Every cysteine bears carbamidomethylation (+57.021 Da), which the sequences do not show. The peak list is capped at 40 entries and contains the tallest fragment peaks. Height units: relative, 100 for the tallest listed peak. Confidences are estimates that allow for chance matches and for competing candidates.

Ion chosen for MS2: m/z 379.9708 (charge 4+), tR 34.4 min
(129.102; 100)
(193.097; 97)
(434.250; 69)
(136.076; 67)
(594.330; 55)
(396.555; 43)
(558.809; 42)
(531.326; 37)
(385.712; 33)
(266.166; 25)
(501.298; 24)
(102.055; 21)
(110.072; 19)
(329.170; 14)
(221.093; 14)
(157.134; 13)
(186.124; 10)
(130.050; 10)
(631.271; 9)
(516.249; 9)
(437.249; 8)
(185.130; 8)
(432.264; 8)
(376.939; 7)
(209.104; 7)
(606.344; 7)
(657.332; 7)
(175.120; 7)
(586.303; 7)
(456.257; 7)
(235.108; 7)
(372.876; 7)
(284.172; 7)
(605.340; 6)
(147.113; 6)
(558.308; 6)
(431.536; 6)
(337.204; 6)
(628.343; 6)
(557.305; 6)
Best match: GKPVHLTGVATTAHK, probable, 90%
Molecular formula: C67H113N21O19; Calculated mass: 1515.8522 Da; Bond coverage: 6 of 14; Residues the ladder does not order: G1-K2, P3-V9, T12-A13
Matched peaks: [(147.11, "y1"), (284.17, "y2"), (456.26, "y4"), (557.31, "y5"), (628.34, "y6"), (186.12, "b2"), (129.10, "y1-H2O"), (501.30, "b5-H2O"), (110.07, "imm H")]

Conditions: Conditions of this sample: material: tempeh; extract: SDS lysate, S-Trap tryptic peptides. The sample was digested using trypsin. MS/MS on Orbitrap Exploris 480, fragmentation by HCD.